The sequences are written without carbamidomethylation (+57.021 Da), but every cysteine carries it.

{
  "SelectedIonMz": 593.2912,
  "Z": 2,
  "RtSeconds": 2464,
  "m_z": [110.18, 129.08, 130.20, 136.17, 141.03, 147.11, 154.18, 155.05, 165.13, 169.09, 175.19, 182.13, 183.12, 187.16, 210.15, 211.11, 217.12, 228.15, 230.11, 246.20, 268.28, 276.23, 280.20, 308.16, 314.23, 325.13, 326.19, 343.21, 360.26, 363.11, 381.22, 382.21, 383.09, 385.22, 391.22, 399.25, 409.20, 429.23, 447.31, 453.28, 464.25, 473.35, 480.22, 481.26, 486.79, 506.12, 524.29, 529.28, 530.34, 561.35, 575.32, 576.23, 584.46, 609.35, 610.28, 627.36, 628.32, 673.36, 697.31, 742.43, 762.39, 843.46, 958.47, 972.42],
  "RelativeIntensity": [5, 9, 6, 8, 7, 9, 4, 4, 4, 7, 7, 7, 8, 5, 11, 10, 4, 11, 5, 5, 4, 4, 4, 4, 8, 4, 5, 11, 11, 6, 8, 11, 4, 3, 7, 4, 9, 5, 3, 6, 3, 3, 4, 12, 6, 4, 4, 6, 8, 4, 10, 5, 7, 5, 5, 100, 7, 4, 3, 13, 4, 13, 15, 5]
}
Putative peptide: (ac)-ANDTDPGLNVK, probability 65%
Measured neutral mass: 1184.568 Da
Peak labels:
129.08	y(1)-18
147.11	y(1)
210.15	b(2)-18
228.15	b(2)
246.20	y(2)
314.23	y(6)^2+
325.13	b(3)-18
326.19	b(3)-17
343.21	b(3) or y(3)-17
360.26	y(3)
473.35	y(4)
530.34	y(5)
609.35	y(6)-18
627.36	y(6)
742.43	y(7)
843.46	y(8)
958.47	y(9)

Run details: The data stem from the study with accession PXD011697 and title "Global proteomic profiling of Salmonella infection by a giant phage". The material is from Salmonella phage SPN3US. The sample: material: cells; medium: M9CA medium with glucose. The protease here was trypsin. Data acquired on Orbitrap Fusion Lumos. Fragment masses are of low resolution, good to about 0.5 m/z.